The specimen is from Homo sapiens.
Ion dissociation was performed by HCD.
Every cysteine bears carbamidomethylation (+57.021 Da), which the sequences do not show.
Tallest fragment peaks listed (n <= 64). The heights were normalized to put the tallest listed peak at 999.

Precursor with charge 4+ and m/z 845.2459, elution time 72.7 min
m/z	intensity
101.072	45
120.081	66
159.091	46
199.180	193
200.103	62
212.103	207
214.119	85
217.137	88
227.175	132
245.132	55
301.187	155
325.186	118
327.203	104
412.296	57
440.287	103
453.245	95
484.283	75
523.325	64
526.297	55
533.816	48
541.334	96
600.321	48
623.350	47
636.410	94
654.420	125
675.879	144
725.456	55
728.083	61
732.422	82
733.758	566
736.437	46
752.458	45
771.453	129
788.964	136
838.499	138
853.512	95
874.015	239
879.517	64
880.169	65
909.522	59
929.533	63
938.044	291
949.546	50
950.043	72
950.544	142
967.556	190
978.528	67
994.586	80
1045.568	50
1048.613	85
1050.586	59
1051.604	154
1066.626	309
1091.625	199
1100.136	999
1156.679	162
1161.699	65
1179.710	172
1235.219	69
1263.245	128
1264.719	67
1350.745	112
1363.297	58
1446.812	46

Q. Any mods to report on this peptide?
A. No, none to report.

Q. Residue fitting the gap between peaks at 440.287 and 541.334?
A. Gap: 101.047 | Match: threonine (T) | Residue mass: 101.048

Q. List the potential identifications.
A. {"LLGGVTIAQGGVLPNIQAVLLPKKTESHKPGKN": "very high"}

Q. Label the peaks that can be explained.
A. 101.072 (imm. Q) | 199.180 (a2) | 200.103 (int AQ) | 212.103 (int PN) | 214.119 (int GGV) | 227.175 (b2) | 325.186 (int LPN) | 327.203 (int LGGV) | 440.287 (b5) | 453.245 (int PNIQ) | 523.325 (b6-H2O) | 526.297 (y5-NH3) | 541.334 (b6) | 623.350 (int PNIQAV) | 636.410 (b7-H2O) | 654.420 (b7) | 675.879 (y12(2+)) | 725.456 (b8) | 732.422 (y13(2+)) | 733.758 (y20(3+)) | 771.453 (y21(3+)) | 788.964 (y14(2+)) | 838.499 (y15(2+)) | 853.512 (b9) | 874.015 (y16(2+)) | 929.533 (y17-NH3(2+)) | 938.044 (y17(2+)) | 949.546 (b11-H2O) | 967.556 (b11) | 994.586 (y18(2+)) | 1048.613 (b12-H2O) | 1051.604 (y19(2+)) | 1066.626 (b12) | 1091.625 (y20-NH3(2+)) | 1100.136 (y20(2+)) | 1156.679 (y21(2+)) | 1161.699 (b13-H2O) | 1179.710 (b13) | 1350.745 (y12) | 1446.812 (y13-NH3)